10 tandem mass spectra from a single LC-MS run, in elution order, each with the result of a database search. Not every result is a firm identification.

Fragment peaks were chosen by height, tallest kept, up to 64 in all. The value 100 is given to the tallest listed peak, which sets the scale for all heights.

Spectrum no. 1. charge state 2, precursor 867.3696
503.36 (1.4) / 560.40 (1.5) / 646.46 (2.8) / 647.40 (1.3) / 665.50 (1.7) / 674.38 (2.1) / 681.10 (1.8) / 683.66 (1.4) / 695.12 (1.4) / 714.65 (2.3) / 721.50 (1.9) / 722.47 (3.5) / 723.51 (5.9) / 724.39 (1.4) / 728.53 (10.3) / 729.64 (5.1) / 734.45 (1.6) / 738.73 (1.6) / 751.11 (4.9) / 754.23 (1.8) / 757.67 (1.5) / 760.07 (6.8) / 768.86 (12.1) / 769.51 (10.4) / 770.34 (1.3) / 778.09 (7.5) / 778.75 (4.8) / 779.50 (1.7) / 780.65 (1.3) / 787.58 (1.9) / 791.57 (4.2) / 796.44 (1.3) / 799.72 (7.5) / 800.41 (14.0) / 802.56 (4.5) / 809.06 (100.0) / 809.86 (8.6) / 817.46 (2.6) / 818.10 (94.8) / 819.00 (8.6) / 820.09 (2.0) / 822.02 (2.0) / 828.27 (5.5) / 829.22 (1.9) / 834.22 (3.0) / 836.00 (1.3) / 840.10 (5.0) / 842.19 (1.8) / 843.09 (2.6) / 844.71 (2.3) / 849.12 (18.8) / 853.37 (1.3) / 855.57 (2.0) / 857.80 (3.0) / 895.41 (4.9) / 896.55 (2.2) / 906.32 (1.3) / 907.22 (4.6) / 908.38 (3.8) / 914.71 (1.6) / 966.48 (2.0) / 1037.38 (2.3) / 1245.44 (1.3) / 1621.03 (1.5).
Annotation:
- 728.53: y7
- 895.41: y8 +S(ph)
- 1037.38: y10 +AA
- 723.51: y14^2
- 674.38: y14-H3PO4^2
- 907.22: b10-H3PO4
- 818.10: precursor-H3PO4^2
- 857.80: precursor-H2O^2
- 729.64: y7 iso1
- 896.55: y8 iso1
Rank 1: ASEGPS(ph)SAAS(ph)PAGTVKR selected as M+1
ID confidence: about even
Competing matches: ASEGPSS(ph)AAS(ph)PAGTVKR selected as M+1 (about even)

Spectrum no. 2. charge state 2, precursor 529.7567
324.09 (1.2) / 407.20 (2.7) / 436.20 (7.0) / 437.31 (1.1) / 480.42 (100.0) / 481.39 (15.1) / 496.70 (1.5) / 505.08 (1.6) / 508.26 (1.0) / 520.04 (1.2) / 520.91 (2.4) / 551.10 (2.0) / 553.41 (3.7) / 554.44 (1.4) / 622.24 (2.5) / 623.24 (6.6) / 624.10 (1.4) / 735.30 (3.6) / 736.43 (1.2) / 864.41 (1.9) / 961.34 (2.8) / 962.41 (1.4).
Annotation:
- 436.20: y4
- 622.24: y6 +AD
- 735.30: y7 +L
- 961.34: y9 +PE
- 324.09: b3 +PPE
- 508.26: b5 +LA
- 623.24: b6 +D
- 520.91: precursor-H2O^2
- 624.10: b6 iso1
- 736.43: y7 iso1
- 962.41: y9 iso1
Rank 1: PPELADSSSR
ID confidence: almost certain
Modifications: none; Formula: C43H71N13O18; Calculated monoisotopic mass: 1057.5040 Da

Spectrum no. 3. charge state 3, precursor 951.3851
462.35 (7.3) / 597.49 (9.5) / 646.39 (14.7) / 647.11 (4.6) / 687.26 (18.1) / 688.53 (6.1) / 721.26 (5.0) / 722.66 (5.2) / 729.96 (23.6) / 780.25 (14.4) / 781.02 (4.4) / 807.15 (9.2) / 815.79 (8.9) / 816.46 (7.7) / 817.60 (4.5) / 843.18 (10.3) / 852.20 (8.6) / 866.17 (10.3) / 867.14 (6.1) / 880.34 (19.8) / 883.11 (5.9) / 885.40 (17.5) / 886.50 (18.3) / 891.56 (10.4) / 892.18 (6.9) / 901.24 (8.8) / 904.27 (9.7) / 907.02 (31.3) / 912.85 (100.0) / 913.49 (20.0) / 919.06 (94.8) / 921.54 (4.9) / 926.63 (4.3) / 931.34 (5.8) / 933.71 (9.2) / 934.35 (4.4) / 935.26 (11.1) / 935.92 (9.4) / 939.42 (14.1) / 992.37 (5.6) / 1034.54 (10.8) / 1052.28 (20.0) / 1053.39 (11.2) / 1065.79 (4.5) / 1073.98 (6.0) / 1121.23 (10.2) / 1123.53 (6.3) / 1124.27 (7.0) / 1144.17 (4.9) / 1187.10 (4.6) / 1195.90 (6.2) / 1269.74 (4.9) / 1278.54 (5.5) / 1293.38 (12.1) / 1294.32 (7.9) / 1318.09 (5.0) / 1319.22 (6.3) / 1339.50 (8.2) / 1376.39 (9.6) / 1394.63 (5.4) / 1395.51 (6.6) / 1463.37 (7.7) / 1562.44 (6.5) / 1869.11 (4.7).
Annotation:
- 462.35: y4
- 687.26: y6 +PQ
- 885.40: y8 +PT
- 1052.28: y9 +S(ph)
- 646.39: y12^2 +PAA
- 729.96: y13^2 +S(ph)
- 780.25: y14^2 +T
- 815.79: y15^2 +A
- 866.17: y16^2 +T
- 992.37: b9
- 1121.23: b10 +E
- 1293.38: b12 +TA
- 647.11: b12^2
- 1394.63: b13 +T
- 901.24: b17^2
- 1195.90: b22^2
- 1339.50: b25^2 +SAE
- 1318.09: y24-H2O^2
- 1124.27: b11-H3PO4
- 1376.39: b13-H2O
- 1463.37: b14-H3PO4
- 816.46: b16-H3PO4^2
- 852.20: b17-H3PO4^2
- 935.26: b18-H3PO4^2
- 1034.54: b20-H3PO4^2
- 597.49: y12-H3PO4^2 or y11^2
- 807.15: y15-NH3^2 or y15-H2O^2
- 919.06: precursor-H3PO4^3
- 1053.39: y9 iso1
- 1294.32: b12 iso1
Rank 1: AKPAAQS(ph)EEETATS(ph)PAAS(ph)PTPQSAER
ID confidence: highly likely
Modifications: phosphorylation on S7, phosphorylation on S14 and phosphorylation on S18; Formula: C107H177N32O53P3; Calculated monoisotopic mass: 2851.1352 Da

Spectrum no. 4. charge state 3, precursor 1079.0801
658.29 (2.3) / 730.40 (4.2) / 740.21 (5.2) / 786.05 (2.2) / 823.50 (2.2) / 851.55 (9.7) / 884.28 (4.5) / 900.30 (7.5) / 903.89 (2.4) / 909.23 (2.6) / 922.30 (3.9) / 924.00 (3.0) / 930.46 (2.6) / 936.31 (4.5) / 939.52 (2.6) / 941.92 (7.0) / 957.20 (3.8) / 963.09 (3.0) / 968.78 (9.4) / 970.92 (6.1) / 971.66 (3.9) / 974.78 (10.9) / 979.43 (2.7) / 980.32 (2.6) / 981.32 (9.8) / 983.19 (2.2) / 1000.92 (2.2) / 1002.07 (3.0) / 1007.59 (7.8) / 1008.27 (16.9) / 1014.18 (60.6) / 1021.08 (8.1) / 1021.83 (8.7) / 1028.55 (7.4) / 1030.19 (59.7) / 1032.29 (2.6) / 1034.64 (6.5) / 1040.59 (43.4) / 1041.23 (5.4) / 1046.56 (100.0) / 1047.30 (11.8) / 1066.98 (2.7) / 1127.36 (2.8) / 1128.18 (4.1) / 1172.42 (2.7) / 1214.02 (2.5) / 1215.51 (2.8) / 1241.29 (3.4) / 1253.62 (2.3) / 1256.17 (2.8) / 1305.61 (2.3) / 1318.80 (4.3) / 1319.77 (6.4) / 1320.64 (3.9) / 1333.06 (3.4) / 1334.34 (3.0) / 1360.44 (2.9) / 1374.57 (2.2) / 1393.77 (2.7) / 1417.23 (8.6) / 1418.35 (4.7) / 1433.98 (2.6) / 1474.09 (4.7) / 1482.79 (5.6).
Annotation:
- 730.40: y6
- 823.50: y14^2
- 970.92: y16^2 +S(ph)Q
- 1028.55: y17^2 +D
- 968.78: y23^3
- 884.28: b7
- 974.78: b15^2
- 1253.62: b20^2
- 1374.57: b22^2 +EL
- 1021.08: b25^3 +SEP
- 939.52: y8-H2O
- 1256.17: y21-H3PO4^2
- 658.29: b6-H3PO4
- 1047.30: b8-H2O
- 1046.56: precursor-H3PO4^3
Rank 1: TDDS(ph)QEKT(ph)DDS(ph)QETQDSQKVELSEPR
ID confidence: about even
Competing matches: T(ph)DDSQEKT(ph)DDS(ph)QETQDSQKVELSEPR (less likely); TDDS(ph)QEKT(ph)DDSQET(ph)QDSQKVELSEPR (less likely); T(ph)DDSQEKT(ph)DDSQET(ph)QDSQKVELSEPR (less likely)

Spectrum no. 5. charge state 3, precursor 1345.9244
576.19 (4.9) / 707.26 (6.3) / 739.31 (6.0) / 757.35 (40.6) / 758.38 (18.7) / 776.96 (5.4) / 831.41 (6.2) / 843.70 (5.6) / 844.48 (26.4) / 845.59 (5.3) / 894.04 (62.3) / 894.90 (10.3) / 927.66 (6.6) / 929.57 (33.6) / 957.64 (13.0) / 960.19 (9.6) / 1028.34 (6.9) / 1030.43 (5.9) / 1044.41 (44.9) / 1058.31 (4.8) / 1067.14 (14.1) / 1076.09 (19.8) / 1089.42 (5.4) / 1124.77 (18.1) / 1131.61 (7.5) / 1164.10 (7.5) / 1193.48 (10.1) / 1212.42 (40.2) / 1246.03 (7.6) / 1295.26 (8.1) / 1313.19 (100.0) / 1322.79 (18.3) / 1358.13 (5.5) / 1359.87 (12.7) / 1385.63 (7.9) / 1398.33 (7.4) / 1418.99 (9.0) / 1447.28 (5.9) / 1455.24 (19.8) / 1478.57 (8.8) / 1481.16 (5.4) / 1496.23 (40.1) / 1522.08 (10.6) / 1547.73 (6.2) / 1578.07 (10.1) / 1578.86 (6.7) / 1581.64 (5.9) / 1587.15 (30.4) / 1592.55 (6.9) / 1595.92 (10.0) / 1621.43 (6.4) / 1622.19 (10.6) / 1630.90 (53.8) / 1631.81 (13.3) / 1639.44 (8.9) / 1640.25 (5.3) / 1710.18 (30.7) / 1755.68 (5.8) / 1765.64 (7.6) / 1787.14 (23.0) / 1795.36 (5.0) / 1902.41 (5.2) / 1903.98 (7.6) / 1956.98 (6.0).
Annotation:
- 757.35: y7
- 844.48: y8 +S
- 957.64: y9 +I
- 1044.41: y10 +S
- 1787.14: y18
- 894.04: y18^2
- 929.57: y19^2 +A
- 1067.14: y21^2 +C(cam)D
- 1131.61: y22^2 +E
- 1455.24: y28^2
- 1710.18: y32^2
- 1212.42: y34^3 +SQ
- 831.41: b8
- 1322.79: b12
- 1089.42: b19^2
- 1359.87: b25^2
- 1496.23: b28^2 +SSV
- 1076.09: b20-H3PO4^2
- 1124.77: b21-H3PO4^2
- 1587.15: b30-H2O^2
- 1630.90: b31-H2O^2
- 1639.44: b32-H3PO4^2
- 1193.48: b22-H2O^2 or b22-NH3^2
- 1313.19: precursor-H3PO4^3
- 758.38: y7 iso1
Rank 1: AETVSQSQKS(ph)PVSNYSEC(cam)DAPGNSNSSVSISPPAESEK selected as M+1
ID confidence: more likely than not
Competing matches: AETVSQS(ph)QKSPVSNYSEC(cam)DAPGNSNSSVSISPPAESEK selected as M+1 (less likely)

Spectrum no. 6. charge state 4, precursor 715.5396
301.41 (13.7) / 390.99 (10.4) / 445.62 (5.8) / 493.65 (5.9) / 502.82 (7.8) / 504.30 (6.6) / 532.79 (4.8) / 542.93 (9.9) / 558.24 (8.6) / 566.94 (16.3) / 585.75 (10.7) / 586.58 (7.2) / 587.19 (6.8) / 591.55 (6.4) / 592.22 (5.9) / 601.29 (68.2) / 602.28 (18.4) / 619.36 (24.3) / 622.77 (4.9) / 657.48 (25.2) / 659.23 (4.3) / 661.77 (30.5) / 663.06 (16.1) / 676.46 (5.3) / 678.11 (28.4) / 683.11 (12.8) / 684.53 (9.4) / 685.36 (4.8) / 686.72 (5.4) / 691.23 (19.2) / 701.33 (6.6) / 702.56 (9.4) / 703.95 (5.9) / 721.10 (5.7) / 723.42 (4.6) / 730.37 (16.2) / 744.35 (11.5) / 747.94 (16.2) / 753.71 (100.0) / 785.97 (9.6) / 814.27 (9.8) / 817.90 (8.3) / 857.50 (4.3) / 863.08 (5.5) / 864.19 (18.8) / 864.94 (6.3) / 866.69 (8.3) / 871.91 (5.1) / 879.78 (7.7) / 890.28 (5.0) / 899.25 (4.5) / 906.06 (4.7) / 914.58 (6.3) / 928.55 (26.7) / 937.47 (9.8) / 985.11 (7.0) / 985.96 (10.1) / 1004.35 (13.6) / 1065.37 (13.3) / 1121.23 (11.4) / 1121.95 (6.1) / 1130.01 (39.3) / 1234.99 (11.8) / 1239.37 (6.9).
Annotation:
- 390.99: y3 +ESR
- 504.30: y4 +I
- 601.29: y5 +P
- 301.41: y5^2
- 730.37: y6 +E
- 890.28: y7 +C(cam)
- 445.62: y7^2
- 1004.35: y8 +N
- 502.82: y8^2
- 566.94: y9^2 +Q
- 937.47: y16^2
- 1239.37: b10
- 864.19: b14^2
- 619.36: b15^3 +Q
- 657.48: b16^3 +N
- 1130.01: b18^2 +C(cam)E
- 753.71: b18^3
- 785.97: b19^3 +P
- 1234.99: b20^2 +I
- 542.93: b9-H3PO4^2
- 661.77: b11-H3PO4^2
- 678.11: b17-H3PO4^3
- 866.69: b21^3 or y21-H2O^3
- 928.55: b15^2 or y16-H2O^2
- 1065.37: b17^2 or b8-H2O
- 691.23: precursor-H3PO4^4
- 602.28: y5 iso1
Rank 1: SRS(ph)HPC(cam)T(ph)PVGT(ph)PPLQNC(cam)EPIESR
ID confidence: about even
Competing matches: S(ph)RSHPC(cam)T(ph)PVGT(ph)PPLQNC(cam)EPIESR (less likely); S(ph)RS(ph)HPC(cam)TPVGT(ph)PPLQNC(cam)EPIESR (less likely)

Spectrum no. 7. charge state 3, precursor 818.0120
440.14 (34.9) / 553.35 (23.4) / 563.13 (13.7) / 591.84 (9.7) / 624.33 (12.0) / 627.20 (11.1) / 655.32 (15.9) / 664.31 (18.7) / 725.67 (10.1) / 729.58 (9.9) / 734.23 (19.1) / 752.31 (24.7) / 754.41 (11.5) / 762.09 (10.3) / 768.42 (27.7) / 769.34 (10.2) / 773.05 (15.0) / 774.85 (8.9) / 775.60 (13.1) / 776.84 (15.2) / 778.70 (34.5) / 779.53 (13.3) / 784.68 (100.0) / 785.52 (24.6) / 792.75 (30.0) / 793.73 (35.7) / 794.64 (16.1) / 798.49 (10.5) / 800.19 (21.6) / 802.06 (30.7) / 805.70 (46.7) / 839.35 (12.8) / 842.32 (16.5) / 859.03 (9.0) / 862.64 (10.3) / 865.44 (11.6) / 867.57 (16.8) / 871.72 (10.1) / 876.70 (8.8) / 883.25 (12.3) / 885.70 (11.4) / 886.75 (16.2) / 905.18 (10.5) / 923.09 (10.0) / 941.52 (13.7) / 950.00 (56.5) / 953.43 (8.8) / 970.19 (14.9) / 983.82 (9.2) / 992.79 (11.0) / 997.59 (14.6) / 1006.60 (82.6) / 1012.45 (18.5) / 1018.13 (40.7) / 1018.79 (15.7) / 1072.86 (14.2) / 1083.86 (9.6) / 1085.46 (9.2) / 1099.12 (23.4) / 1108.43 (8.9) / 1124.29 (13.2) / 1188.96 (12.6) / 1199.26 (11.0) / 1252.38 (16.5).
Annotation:
- 440.14: y4
- 553.35: y5 +L
- 624.33: y6 +A
- 768.42: y8 +SG
- 883.25: y9 +D
- 1085.46: y11 +DS
- 793.73: y16^2
- 734.23: b6
- 1124.29: b9 +MQM
- 1252.38: b10 +Q
- 784.68: b14^2
- 842.32: b15^2 +D
- 885.70: b16^2 +S
- 950.00: b18^2 +GA
- 1006.60: b19^2 +L
- 1099.12: b21^2 +GQ
- 655.32: b11^2 or y14-H2O^2
- 664.31: y14^2 or y7-NH3
- 865.44: b7 or y9-H2O
- 769.34: y8 iso1
Rank 1: M(ox)QAQMQMQMQGGDSDSGALGQHV selected as M+1
ID confidence: about even
Competing matches: MQAQM(ox)QMQMQGGDSDSGALGQHV selected as M+1 (about even); MQAQMQM(ox)QMQGGDSDSGALGQHV selected as M+1 (less likely)

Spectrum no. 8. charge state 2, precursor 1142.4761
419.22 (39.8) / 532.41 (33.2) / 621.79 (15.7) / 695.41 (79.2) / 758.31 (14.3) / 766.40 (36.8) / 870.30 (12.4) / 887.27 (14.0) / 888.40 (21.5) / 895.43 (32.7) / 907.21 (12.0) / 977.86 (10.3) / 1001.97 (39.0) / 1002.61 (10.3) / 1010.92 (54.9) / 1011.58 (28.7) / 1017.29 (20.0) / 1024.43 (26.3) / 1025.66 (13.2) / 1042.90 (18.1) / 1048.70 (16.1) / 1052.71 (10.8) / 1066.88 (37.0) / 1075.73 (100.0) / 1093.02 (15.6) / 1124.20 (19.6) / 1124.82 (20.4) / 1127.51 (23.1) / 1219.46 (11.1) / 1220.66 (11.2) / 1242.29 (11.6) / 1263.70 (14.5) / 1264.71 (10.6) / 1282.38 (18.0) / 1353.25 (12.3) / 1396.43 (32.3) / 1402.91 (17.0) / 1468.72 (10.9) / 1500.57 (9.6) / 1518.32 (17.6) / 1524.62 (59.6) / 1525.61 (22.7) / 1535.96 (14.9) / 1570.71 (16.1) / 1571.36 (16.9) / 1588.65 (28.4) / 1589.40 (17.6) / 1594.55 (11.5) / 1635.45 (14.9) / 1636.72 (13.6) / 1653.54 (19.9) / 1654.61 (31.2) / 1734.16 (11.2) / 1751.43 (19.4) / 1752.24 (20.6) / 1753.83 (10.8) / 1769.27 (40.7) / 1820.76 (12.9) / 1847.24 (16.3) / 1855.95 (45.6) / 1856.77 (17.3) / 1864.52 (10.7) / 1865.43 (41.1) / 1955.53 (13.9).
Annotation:
- 419.22: y3 +RED
- 532.41: y4 +L
- 695.41: y5 +Y
- 766.40: y6 +A
- 895.43: y7 +E
- 1024.43: y8 +E
- 1396.43: y11 +DQE
- 1524.62: y13 +GA
- 1855.95: y16 +SDE
- 977.86: y17^2 +V
- 887.27: b9
- 1588.65: b15
- 1010.92: b18^2 +YLR
- 1075.73: b19^2 +E
- 1636.72: y14-NH3
- 870.30: b9-NH3
- 1500.57: b14-NH3
- 1570.71: b15-H2O
- 1525.61: y13 iso1
- 1856.77: y16 iso1
Rank 1: AQEVSDEGADQEEEAYLRED selected as M+1
ID confidence: more likely than not
Competing matches: AQEVSDEGADQ(deam)EEEAYLRED (less likely)

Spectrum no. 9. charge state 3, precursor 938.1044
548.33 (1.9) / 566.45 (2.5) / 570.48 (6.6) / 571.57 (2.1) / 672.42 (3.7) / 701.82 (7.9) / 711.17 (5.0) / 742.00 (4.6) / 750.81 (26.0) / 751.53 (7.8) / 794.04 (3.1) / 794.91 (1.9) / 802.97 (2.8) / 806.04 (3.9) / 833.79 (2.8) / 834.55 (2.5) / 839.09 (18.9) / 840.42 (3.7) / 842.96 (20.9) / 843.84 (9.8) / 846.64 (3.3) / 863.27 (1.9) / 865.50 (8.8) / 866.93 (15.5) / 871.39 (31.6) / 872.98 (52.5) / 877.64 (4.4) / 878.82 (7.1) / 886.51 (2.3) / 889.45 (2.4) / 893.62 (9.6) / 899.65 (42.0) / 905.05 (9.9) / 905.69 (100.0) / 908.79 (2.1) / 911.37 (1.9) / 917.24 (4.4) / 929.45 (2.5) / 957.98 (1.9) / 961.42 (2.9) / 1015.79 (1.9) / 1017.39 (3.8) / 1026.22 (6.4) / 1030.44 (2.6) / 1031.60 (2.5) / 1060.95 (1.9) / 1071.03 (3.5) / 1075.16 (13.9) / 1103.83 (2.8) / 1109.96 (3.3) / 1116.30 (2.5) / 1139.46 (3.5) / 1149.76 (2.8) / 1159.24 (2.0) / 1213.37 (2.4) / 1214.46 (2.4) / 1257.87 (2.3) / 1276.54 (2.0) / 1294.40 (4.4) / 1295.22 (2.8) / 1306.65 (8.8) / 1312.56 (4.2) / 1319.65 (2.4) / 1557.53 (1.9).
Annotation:
- 672.42: y6
- 929.45: y8 +EK
- 570.48: y10^2 +PI
- 1306.65: y11 +S(ph)
- 750.81: y13^2 +PP
- 842.96: y15^2 +PS
- 1075.16: y19^2
- 961.42: b9
- 1312.56: b12 +S(ph)PS
- 1071.03: b19^2
- 1319.65: b24^2
- 794.04: y15-H3PO4^2
- 566.45: b6-H3PO4
- 1030.44: b10-H3PO4
- 1214.46: b12-H3PO4
- 893.62: b17-H3PO4^2
- 957.98: b18-H3PO4^2
- 839.09: y23-H2O^3 or y23-NH3^3
- 905.69: precursor-H3PO4^3
Rank 1: LS(ph)PAKSPSLS(ph)PSPPS(ph)PIEKTPLGER
ID confidence: about even
Competing matches: LSPAKS(ph)PSLS(ph)PSPPS(ph)PIEKTPLGER (less likely); LS(ph)PAKSPSLSPS(ph)PPS(ph)PIEKTPLGER (less likely)

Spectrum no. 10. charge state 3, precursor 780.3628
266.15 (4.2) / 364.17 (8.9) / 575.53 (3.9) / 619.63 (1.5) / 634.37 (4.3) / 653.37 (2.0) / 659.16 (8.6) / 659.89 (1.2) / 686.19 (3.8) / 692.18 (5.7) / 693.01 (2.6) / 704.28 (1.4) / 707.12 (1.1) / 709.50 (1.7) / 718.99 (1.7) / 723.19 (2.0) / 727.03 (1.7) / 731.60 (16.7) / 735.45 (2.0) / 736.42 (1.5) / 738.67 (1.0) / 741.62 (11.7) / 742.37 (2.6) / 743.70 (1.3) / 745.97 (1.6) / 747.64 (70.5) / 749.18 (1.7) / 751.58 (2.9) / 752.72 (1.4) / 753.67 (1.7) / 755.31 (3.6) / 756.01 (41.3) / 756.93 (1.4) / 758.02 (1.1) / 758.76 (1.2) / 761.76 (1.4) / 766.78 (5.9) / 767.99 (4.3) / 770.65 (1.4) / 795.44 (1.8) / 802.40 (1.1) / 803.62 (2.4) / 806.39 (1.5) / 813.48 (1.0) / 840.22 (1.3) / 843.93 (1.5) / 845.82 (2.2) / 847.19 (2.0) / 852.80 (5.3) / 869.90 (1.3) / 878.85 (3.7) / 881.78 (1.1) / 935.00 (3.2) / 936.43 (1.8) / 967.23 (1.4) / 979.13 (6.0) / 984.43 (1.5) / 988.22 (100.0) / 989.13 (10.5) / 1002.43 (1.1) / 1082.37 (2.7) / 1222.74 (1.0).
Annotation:
- 634.37: y6
- 1082.37: y10
- 847.19: y16^2
- 988.22: y19^2 +PGQ
- 659.16: y19^3
- 364.17: b3 +S(ph)PV
- 766.78: b14^2
- 979.13: y19-H2O^2
- 266.15: b3-H3PO4
- 653.37: b13-H3PO4^2
- 747.64: precursor-H3PO4^3
Rank 1: S(ph)PVPGQSGLHSEFEATPGYIGK selected as M+1
ID confidence: highly likely
Modifications: phosphorylation on S1; Formula: C101H153N26O36P; Calculated monoisotopic mass: 2337.0678 Da

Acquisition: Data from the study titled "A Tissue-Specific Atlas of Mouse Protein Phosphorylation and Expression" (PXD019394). Source species: Mus musculus. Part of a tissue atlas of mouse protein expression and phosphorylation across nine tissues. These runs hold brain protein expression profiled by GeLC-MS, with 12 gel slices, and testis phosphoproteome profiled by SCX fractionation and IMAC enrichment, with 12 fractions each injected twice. Experimental condition: run type: fraction series; material: testis; extract: phosphopeptides, SCX-IMAC enrichment; fraction: 6. Enzymatic digestion was performed using trypsin. These are CID spectra acquired on LTQ Orbitrap. Expect fragment mass errors of up to 0.5 m/z.